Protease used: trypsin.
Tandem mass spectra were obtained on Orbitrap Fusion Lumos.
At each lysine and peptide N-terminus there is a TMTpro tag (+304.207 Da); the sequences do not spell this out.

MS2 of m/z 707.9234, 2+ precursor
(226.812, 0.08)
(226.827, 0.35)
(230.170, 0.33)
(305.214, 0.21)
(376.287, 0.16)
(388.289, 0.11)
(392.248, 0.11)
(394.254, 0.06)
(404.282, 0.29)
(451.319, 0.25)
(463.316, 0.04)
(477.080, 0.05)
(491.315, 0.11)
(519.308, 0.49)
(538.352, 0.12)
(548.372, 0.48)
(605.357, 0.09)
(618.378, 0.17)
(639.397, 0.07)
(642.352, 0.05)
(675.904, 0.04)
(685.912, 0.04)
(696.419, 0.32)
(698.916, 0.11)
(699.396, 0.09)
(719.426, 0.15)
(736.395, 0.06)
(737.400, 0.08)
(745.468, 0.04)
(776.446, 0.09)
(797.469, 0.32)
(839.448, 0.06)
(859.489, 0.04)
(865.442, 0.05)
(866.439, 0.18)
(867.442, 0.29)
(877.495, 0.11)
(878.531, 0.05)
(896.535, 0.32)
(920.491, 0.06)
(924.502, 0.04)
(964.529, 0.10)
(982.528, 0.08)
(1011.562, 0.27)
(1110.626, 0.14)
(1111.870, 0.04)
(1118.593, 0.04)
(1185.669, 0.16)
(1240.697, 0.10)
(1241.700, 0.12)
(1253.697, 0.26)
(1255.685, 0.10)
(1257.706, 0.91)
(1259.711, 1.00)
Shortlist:
1) VDVTGTSK (confidence 99%)
Modified residues: only the fixed ones
Chemical formula: C49[13C]14H109N11[15N]4O20
Precursor error: -0.1 ppm
Intensity explained: 40%
Cleavages seen: 7 of 7
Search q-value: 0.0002
Measured neutral mass: 1413.832 Da
Order not fixed by the main ion series: none
Labelled peaks:
(226.812, 0.08) <unknown>
(226.827, 0.35) <unknown>
(230.170, 0.33) <unknown>
(305.214, 0.21) <cleaved tag>
(376.287, 0.16) <a1+>
(388.289, 0.11) <unknown>
(392.248, 0.11) <unknown>
(394.254, 0.06) <unknown>
(404.282, 0.29) <b1+>
(451.319, 0.25) <y1+>
(463.316, 0.04) <unknown>
(477.080, 0.05) <unknown>
(491.315, 0.11) <a2+>
(519.308, 0.49) <b2+>
(538.352, 0.12) <y2+>
(548.372, 0.48) <unknown>
(605.357, 0.09) <unknown>
(618.378, 0.17) <b3+>
(639.397, 0.07) <y3+>
(642.352, 0.05) <unknown>
(675.904, 0.04) <unknown>
(685.912, 0.04) <unknown>
(696.419, 0.32) <y4+>
(698.916, 0.11) <parent-H2O++>
(699.396, 0.09) <unknown>
(719.426, 0.15) <b4+>
(736.395, 0.06) <unknown>
(737.400, 0.08) <unknown>
(745.468, 0.04) <unknown>
(776.446, 0.09) <b5+>
(797.469, 0.32) <y5+>
(839.448, 0.06) <unknown>
(859.489, 0.04) <b6-H2O+>
(865.442, 0.05) <unknown>
(866.439, 0.18) <unknown>
(867.442, 0.29) <unknown>
(877.495, 0.11) <b6+>
(878.531, 0.05) <y6-H2O+>
(896.535, 0.32) <y6+>
(920.491, 0.06) <unknown>
(924.502, 0.04) <unknown>
(964.529, 0.10) <b7+>
(982.528, 0.08) <unknown>
(1011.562, 0.27) <y7+>
(1110.626, 0.14) <unknown>
(1111.870, 0.04) <unknown>
(1118.593, 0.04) <unknown>
(1185.669, 0.16) <unknown>
(1240.697, 0.10) <unknown>
(1241.700, 0.12) <unknown>
(1253.697, 0.26) <unknown>
(1255.685, 0.10) <unknown>
(1257.706, 0.91) <unknown>
(1259.711, 1.00) <unknown>